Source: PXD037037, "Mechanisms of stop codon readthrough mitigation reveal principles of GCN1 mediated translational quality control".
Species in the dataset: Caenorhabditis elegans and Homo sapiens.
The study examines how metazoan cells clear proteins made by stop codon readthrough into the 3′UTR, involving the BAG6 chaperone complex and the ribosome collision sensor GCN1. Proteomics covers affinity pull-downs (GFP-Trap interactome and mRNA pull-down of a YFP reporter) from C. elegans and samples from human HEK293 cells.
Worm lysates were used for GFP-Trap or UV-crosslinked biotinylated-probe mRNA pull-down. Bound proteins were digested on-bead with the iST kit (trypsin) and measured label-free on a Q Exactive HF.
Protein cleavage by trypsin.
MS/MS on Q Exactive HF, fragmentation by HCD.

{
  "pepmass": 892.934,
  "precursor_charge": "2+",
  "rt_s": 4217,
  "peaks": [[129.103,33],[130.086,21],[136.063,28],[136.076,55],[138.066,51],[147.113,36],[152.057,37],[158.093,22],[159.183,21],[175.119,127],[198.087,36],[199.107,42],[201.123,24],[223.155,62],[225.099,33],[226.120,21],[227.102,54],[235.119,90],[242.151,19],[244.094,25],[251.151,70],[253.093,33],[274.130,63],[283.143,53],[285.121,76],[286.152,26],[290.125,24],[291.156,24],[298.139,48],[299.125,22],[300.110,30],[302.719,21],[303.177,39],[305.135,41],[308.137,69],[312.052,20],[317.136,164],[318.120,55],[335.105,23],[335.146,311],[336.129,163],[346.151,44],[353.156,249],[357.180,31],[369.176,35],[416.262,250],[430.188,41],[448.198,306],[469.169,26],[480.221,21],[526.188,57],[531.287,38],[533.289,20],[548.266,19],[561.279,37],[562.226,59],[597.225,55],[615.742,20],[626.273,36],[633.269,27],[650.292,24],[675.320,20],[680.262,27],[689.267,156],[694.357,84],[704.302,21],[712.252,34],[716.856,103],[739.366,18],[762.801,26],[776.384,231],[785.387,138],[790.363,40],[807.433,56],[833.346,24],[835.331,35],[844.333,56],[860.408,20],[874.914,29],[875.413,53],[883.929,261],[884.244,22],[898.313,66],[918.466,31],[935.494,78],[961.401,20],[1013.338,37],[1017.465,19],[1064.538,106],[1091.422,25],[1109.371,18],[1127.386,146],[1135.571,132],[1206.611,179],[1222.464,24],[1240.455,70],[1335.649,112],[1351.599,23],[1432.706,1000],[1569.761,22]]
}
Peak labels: 136.076 -> Y immonium | 158.093 -> y1-NH3+ | 175.119 -> y1+ | 198.087 -> b2-H2O+ | 199.107 -> internal PE-CO | 225.099 -> internal SH | 227.102 -> internal PE | 235.119 -> internal HP | 242.151 -> internal QI | 286.152 -> y2-NH3+ | 298.139 -> internal PEA | 303.177 -> y2+ | 335.146 -> b3-H2O+ | 336.129 -> b3-NH3+ | 353.156 -> b3+ | 369.176 -> internal PEAA | 416.262 -> y3+ | 531.287 -> y4+ | 562.226 -> b5-NH3+ | 626.273 -> internal PEAAEQ | 650.292 -> b6+ | 694.357 -> y5+ | 704.302 -> b7-NH3+ | 716.856 -> y12++ | 776.384 -> y13-H2O++ | 785.387 -> y13++ | 807.433 -> y6+ | 833.346 -> b8-NH3+ | 883.929 -> prec-H2O++ | 918.466 -> y7-NH3+ | 935.494 -> y7+ | 961.401 -> b9-NH3+ | 1064.538 -> y8+ | 1135.571 -> y9+ | 1206.611 -> y10+ | 1335.649 -> y11+ | 1351.599 -> b12-H2O+ | 1432.706 -> y12+ | 1569.761 -> y13+
Match: QSHPEAAEQIYDLQR (high, 99%)
Theoretical neutral mass: 1783.8489 Da; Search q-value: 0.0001; Protein match: Spectrin alpha chain (spc-1, Q21408); Position in protein: 1265-1279; Organism: Caenorhabditis elegans; Residues the ladder does not order: Q1-S2